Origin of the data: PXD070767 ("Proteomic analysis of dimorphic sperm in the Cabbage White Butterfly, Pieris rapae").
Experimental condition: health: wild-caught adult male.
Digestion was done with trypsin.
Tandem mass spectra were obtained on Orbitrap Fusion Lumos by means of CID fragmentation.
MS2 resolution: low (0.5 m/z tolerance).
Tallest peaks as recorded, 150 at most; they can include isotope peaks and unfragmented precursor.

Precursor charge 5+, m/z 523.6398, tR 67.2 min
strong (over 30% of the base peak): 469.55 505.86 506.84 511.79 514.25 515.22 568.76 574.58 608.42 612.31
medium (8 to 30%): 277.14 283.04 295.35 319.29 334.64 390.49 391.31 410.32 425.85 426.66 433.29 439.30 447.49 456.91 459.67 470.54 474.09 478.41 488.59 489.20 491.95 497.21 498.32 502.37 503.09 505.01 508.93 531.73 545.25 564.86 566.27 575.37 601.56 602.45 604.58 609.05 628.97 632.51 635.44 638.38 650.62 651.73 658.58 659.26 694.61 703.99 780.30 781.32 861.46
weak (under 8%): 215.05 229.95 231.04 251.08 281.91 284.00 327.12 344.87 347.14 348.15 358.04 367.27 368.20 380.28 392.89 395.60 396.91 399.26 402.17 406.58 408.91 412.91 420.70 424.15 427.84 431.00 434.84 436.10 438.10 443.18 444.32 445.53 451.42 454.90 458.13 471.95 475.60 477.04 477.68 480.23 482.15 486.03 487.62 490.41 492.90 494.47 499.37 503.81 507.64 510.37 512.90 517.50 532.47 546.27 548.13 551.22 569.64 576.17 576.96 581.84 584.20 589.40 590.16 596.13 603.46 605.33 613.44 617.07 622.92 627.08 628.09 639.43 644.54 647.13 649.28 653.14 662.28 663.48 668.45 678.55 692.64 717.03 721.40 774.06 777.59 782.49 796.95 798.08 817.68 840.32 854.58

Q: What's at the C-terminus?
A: Arginine [R].

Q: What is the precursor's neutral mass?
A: 2613.163 Da [(m/z − 1.00728) × 5].

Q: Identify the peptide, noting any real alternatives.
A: SPVHIMDIEGEMFC(cam)KGDDYSKR
Confidence in the match: 0.99
Competing matches: none in contention

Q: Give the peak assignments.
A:
mz,ion
469.55,y11(3+)
511.79,b9(2+)
574.58,y14(3+)
612.31,y15(3+)
703.99,y11(2+)
780.30,b7
861.46,y14(2+)

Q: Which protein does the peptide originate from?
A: Uncharacterized protein (PIBRA_LOCUS14143, A0A9P0U3F0, Pieris brassicae), residues 164 to 185 (shared; other genes: 1).

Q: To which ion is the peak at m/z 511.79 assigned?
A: m/z 511.79 is labelled b9(2+), which refers to the first 9 residues (SPVHIMDIE), charge 2+.

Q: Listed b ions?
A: b7 and b9.